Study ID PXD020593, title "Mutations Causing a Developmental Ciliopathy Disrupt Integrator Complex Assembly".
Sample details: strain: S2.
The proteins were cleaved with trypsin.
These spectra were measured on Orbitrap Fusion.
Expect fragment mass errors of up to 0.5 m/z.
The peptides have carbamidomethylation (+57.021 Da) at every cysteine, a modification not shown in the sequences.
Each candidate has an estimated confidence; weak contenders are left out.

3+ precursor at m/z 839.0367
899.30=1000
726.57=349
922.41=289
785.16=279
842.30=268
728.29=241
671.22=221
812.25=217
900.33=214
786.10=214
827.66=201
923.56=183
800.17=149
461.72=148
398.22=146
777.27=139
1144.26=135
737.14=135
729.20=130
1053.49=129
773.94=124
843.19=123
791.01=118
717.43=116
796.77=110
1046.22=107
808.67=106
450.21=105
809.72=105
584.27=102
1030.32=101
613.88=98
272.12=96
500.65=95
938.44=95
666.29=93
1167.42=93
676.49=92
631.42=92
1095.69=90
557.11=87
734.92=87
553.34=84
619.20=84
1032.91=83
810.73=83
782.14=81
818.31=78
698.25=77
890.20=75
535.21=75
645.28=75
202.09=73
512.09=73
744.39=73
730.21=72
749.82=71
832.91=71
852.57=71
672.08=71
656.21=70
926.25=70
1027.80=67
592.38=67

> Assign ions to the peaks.
  899.30 y13+
  726.57 b17-H2O++
  922.41 b12+
  785.16 y11+ or y29-H2O+++
  842.30 y12+
  728.29 y10+
  671.22 y9+
  900.33 y13+ isotope
  923.56 b12+ isotope
  461.72 b12++
  398.22 b4+
  777.27 b10-NH3+
  737.14 b9+
  729.20 y10+ isotope
  1053.49 b13+
  843.19 y12+ isotope
  1046.22 y14+
  808.67 b18++
  450.21 y13++
  584.27 b14++
  272.12 y2+
  666.29 b8+
  1167.42 b14+
  631.42 y16++
  557.11 y7+
  535.21 b6-NH3+
  672.08 y9+ isotope
  1027.80 b26-H2O++

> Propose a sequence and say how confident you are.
{"SGPRPGGGAGGAMNSTNM(ox)GGGGGGGGGGGPR": "90%", "SGPRPGGGAGGAM(ox)NSTNMGGGGGGGGGGGPR": "10%"}
Positional isomers that this scan does not fully resolve.